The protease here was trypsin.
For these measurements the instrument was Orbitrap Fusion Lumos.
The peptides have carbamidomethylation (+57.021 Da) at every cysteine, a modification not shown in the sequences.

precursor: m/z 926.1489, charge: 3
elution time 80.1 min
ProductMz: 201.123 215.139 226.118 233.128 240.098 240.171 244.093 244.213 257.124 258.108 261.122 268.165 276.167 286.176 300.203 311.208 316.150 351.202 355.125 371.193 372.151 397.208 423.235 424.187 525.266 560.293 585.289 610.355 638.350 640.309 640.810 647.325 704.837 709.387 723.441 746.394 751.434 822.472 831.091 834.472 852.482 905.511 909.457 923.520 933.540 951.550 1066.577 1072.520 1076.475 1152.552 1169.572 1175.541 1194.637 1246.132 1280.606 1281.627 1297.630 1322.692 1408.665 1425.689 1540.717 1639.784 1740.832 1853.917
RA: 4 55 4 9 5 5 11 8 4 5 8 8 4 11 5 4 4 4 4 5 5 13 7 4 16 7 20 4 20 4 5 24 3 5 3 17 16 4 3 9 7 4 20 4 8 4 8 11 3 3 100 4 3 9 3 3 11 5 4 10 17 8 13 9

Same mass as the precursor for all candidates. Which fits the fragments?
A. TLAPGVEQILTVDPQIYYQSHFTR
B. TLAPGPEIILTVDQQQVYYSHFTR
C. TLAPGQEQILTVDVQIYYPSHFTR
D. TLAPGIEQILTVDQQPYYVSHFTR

TLAPGIEQILTVDQQPYYVSHFTR, labeled D.

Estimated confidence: 0.99
Assigned peaks:
internal TV 201.123
b2 215.139
internal QP 226.118
internal PY-28 233.128
internal EQ-18 240.098
internal DQ 244.093
internal QQ 257.124
internal EQ 258.108
internal PY 261.122
b3-18 268.165
y2 276.167
b3 286.176
internal TVD 316.150
internal IEQ 371.193
internal DQQ 372.151
internal PGIE 397.208
y3 423.235
internal PYY 424.187
internal PGIEQ 525.266
y4 560.293
y9^2+ 585.289
internal PGIEQI 638.350
y10-18^2+ 640.309
y10-17^2+ 640.810
y5 647.325
y11-17^2+ 704.837
y6 746.394
y21^3+ 831.091
b9-18 905.511
y7 909.457
b9 923.520
y8 1072.520
y9-17 1152.552
y9 1169.572
y21^2+ 1246.132
y10-17 1280.606
y10 1297.630
y11-17 1408.665
y11 1425.689
y12 1540.717
y13 1639.784
y14 1740.832
y15 1853.917